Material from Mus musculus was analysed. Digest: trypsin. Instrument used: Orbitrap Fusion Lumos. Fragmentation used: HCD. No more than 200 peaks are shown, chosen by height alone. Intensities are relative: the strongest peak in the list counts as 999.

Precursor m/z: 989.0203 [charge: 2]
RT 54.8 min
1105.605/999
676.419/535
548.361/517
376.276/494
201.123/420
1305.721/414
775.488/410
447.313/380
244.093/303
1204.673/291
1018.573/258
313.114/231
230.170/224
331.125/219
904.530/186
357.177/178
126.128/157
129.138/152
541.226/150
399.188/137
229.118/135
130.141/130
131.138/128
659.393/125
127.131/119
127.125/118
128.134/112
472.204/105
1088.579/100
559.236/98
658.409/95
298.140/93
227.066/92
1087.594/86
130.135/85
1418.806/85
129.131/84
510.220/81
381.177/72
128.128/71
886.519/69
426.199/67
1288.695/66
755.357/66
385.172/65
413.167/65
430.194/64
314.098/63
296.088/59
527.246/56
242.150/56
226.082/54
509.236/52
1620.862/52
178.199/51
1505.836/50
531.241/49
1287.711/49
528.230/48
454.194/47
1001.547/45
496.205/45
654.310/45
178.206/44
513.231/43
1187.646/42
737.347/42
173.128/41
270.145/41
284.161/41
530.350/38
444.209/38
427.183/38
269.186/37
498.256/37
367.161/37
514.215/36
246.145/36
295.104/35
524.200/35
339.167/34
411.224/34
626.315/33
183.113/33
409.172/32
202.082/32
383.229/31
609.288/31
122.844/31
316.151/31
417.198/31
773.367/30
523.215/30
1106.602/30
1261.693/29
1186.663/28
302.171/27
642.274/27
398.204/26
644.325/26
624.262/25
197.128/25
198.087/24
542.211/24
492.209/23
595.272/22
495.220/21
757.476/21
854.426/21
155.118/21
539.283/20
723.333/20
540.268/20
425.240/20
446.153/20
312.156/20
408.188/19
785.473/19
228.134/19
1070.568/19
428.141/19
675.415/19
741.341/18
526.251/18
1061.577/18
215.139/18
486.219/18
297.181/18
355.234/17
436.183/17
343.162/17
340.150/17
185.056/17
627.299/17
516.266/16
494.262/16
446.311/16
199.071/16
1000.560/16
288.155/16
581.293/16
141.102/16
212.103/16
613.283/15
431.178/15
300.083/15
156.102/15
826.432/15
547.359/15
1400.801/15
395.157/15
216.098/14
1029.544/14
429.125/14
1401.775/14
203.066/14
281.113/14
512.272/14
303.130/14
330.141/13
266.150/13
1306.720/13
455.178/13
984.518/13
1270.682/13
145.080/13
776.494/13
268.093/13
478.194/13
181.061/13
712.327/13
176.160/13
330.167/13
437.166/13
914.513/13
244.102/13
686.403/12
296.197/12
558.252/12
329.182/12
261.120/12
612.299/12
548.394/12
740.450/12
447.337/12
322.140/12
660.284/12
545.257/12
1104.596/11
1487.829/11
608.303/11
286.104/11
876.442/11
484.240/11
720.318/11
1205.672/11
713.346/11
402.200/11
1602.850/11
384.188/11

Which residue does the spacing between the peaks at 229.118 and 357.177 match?
The two peaks differ by 128.059; this matches glutamine (Q), residue mass 128.059.

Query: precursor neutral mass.
A neutral mass of 1976.026 Da follows from (m/z − 1.00728) × 2.

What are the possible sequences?
DIQDSLTVSNEVQTAK(+229.16)
Reliability: 99%
Close rivals: none found

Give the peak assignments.
376.276 [y1] | 447.313 [y2] | 548.361 [y3] | 676.419 [y4] | 775.488 [y5] | 904.530 [y6] | 1018.573 [y7] | 1105.605 [y8] | 1204.673 [y9] | 1305.721 [y10] | 1418.806 [y11] | 1505.836 [y12] | 1620.862 [y13] | 229.118 [b2] | 357.177 [b3] | 472.204 [b4] | 559.236 [b5] | 773.367 [b7] | 530.350 [y3-H2O] | 658.409 [y4-H2O] | 659.393 [y4-NH3] | 757.476 [y5-H2O] | 886.519 [y6-H2O] | 1000.560 [y7-H2O] | 1001.547 [y7-NH3] | 1087.594 [y8-H2O] | 1088.579 [y8-NH3] | 1186.663 [y9-H2O] | 1187.646 [y9-NH3] | 1287.711 [y10-H2O] | 1288.695 [y10-NH3] | 1400.801 [y11-H2O] | 1401.775 [y11-NH3] | 1487.829 [y12-H2O] | 1602.850 [y13-H2O] | 339.167 [b3-H2O] | 340.150 [b3-NH3] | 454.194 [b4-H2O] | 455.178 [b4-NH3] | 541.226 [b5-H2O] | 542.211 [b5-NH3] | 654.310 [b6-H2O] | 755.357 [b7-H2O] | 854.426 [b8-H2O] | 201.123 [a2] | 329.182 [a3] | 444.209 [a4] | 531.241 [a5] | 185.056 [internal DS-H2O] | 197.128 [internal LT-H2O] | 202.082 [internal SN] | 203.066 [internal DS] | 215.139 [internal LT] | 216.098 [internal QD-CO] | 228.134 [internal VQ] | 242.150 [internal IQ] | 244.093 [internal QD] | 270.145 [internal TVS-H2O] | 284.161 [internal SLT-H2O] | 288.155 [internal TVS] | 298.140 [internal DSL-H2O] | 302.171 [internal SLT] | 313.114 [internal QDS-H2O] | 316.151 [internal DSL] | 331.125 [internal QDS] | 343.162 [internal NEV] | 402.200 [internal TVSN] | 417.198 [internal DSLT] | 430.194 [internal VSNE] | 230.170 [whole tag] | 126.128 [tag reporter] | 127.125 [tag reporter] | 127.131 [tag reporter] | 128.128 [tag reporter] | 128.134 [tag reporter] | 129.131 [tag reporter] | 129.138 [tag reporter] | 130.135 [tag reporter] | 130.141 [tag reporter] | 131.138 [tag reporter] | 776.494 [y5 iso1] | 1106.602 [y8 iso1] | 1205.672 [y9 iso1] | 1306.720 [y10 iso1]

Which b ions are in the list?
b2, b3, b4, b5 and b7.

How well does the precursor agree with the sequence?
That is an error of -0.2 ppm, since the calculated m/z is 989.0205.

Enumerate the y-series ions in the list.
y1, y2, y3, y4, y5, y6, y7, y8, y9, y10, y11, y12 and y13.